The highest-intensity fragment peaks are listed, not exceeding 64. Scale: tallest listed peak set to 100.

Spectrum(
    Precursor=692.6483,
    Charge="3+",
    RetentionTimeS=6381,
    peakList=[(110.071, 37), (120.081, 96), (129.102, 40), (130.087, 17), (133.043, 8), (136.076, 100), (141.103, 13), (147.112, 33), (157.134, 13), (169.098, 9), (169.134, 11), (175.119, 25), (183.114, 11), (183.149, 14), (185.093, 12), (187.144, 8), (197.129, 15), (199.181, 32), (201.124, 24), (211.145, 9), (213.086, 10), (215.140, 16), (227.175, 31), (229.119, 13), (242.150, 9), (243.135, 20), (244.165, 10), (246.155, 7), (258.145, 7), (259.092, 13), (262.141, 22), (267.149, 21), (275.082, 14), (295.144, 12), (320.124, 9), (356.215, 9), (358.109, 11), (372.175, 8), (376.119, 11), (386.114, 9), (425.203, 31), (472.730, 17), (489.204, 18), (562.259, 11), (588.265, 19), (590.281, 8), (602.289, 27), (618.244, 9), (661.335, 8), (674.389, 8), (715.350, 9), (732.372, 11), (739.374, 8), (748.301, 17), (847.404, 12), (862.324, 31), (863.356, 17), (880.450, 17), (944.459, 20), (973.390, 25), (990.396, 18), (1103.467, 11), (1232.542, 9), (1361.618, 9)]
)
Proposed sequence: ILEMDIEEIQNC[Carbamidomethyl]YYDK - 99%
Modifications: carbamidomethylation on C12; Formula: C90H138N20O32S2; Monoisotopic mass: 2074.9227 Da; Mass error: +0.2 ppm; Intensity explained: 45%; Bonds covered: 12 of 15; Protein match: Cubilin (CUBN, O60494); Position in protein: 1894-1909; Protein's organism: Homo sapiens; Observed mass: 2074.923 Da; Residues whose order the peaks leave open: M4-D5, I6-E7
Marked peaks:
- y1-H2O, 129.102
- y1-NH3, 130.087
- imm(C(cam)), 133.043
- imm(Y), 136.076
- y1, 147.112
- a2, 199.181
- b2, 227.175
- y2, 262.141
- b3, 356.215
- int EMD-H2O, 358.109
- int IEE, 372.175
- int EMD, 376.119
- y3, 425.203
- int LEMD, 489.204
- y4, 588.265
- b5, 602.289
- y5, 748.301
- y6, 862.324
- y7-NH3, 973.390
- y7, 990.396
- y8, 1103.467
- y9, 1232.542

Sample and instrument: Species of origin: Homo sapiens. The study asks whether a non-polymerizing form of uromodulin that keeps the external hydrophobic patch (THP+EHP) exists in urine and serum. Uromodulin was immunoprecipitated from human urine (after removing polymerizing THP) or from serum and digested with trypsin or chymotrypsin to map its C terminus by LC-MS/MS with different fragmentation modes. The sample: material: urine; method: Orbitrap Exploris 480, FAIMS 3 compensation voltages, 180 min gradient. The proteins were cleaved with trypsin. Ion dissociation was performed by HCD.